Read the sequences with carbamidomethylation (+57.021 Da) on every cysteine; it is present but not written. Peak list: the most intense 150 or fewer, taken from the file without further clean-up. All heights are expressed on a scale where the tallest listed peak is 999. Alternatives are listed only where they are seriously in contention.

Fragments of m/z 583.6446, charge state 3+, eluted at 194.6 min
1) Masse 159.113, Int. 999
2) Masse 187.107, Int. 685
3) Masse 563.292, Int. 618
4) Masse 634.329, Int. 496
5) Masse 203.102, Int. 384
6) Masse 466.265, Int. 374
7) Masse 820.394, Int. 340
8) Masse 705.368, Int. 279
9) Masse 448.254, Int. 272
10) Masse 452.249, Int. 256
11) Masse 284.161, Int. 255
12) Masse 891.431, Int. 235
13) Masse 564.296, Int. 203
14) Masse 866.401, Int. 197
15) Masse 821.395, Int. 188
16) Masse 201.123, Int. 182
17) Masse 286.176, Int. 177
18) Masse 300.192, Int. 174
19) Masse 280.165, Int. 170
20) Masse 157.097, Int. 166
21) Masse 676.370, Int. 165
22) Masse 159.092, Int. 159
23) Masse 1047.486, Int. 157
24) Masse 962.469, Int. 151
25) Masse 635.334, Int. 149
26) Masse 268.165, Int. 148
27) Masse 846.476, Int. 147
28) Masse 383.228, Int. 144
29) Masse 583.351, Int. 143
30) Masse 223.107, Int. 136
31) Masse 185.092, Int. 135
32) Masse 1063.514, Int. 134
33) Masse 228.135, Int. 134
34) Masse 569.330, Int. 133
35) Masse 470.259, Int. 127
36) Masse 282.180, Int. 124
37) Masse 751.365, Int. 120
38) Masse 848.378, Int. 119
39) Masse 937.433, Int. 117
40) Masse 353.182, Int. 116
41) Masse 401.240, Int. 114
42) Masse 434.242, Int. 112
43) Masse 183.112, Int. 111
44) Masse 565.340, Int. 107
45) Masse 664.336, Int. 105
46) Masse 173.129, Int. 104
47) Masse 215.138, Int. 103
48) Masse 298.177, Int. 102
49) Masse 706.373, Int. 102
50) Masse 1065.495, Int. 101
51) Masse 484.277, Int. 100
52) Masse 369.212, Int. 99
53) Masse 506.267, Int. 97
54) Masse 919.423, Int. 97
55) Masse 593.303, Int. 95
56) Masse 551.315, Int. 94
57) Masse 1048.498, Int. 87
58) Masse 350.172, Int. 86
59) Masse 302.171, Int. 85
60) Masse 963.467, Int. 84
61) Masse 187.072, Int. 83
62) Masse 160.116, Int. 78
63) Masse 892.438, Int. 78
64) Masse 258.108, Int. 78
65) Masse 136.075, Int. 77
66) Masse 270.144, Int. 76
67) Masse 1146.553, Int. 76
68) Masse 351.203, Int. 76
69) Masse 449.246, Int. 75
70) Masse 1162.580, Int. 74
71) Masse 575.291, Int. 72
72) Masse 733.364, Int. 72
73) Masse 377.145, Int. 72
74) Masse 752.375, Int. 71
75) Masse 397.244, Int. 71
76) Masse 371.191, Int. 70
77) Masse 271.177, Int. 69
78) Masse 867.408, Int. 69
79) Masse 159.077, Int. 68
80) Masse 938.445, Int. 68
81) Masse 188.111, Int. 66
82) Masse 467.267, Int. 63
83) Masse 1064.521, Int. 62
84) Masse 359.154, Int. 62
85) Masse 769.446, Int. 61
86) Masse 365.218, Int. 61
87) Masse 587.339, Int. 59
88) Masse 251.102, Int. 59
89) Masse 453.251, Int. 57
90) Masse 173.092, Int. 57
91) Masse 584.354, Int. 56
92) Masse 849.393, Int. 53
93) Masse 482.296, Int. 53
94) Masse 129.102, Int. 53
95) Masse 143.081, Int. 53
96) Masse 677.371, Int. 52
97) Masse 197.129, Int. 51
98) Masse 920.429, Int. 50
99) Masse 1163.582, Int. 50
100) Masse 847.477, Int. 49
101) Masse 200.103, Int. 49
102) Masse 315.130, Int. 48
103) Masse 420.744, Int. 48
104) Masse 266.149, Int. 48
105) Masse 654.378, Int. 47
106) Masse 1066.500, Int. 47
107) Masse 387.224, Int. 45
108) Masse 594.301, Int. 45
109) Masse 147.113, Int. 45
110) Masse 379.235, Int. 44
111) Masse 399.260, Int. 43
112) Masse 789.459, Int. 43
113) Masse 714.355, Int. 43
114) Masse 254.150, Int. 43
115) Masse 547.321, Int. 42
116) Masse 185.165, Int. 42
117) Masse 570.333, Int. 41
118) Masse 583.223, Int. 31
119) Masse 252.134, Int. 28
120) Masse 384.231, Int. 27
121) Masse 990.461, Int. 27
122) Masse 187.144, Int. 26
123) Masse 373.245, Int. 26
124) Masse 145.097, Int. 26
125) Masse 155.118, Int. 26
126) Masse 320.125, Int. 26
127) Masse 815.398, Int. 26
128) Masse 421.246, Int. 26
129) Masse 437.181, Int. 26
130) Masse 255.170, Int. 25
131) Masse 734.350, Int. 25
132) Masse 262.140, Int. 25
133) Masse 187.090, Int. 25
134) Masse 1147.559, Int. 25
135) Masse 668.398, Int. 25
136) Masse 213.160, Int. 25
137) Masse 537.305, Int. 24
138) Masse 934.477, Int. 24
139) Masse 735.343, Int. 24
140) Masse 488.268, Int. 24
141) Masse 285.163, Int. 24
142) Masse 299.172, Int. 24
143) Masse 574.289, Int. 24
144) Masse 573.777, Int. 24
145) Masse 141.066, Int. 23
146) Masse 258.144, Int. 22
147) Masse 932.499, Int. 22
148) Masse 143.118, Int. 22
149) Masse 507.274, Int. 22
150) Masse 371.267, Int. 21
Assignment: SVVTTVVTAADAAGRFPS (high, 99%)
Mods: none
Chemical formula: C76H125N21O26
Monoisotopic mass: 1747.9105 Da
Share of listed intensity explained: 54%
Observed mass: 1747.912 Da
Ion assignments: internal AA at 143.081, internal TA-CO at 145.097, internal AD-CO at 159.077, a2 at 159.113, a2 M+1 at 160.116, internal TA at 173.092, internal VT-CO at 173.129, internal VT-H2O at 183.112, y2-H2O at 185.092, internal AD at 187.072, b2 at 187.107, b2 M+1 at 188.111, internal AAG at 200.103, internal VT at 201.123, y2 at 203.102, internal AAD at 258.108, b3-H2O at 268.165, internal VVT-H2O at 282.180, internal VTT-H2O at 284.161, internal VTT-H2O M+1 at 285.163, b3 at 286.176, internal VVT at 300.192, internal VTT at 302.171, internal DAAG at 315.130, y3 at 350.172, internal TAAD at 359.154, b4-H2O at 369.212, b4 at 387.224, internal VVTT at 401.240, b5-H2O at 470.259, b5 at 488.268, y4 at 506.267, y4 M+1 at 507.274, y5 at 563.292, y5 M+1 at 564.296, b6-H2O at 569.330, b6-H2O M+1 at 570.333, b6 at 587.339, y6 at 634.329, y6 M+1 at 635.334, b7-H2O at 668.398, y7 at 705.368, y7 M+1 at 706.373, b8-H2O at 769.446, y8 at 820.394, y8 M+1 at 821.395, y9 at 891.431, y9 M+1 at 892.438, y10 at 962.469, y10 M+1 at 963.467, y11 at 1063.514, y11 M+1 at 1064.521, y12 at 1162.580, y12 M+1 at 1163.582

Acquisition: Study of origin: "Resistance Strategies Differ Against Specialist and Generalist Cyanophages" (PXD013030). Sample details: organism: Synechococcus; treatment: cyanophage infection. The proteins were cleaved with trypsin. The instrument was Q Exactive, and the fragmentation method was HCD.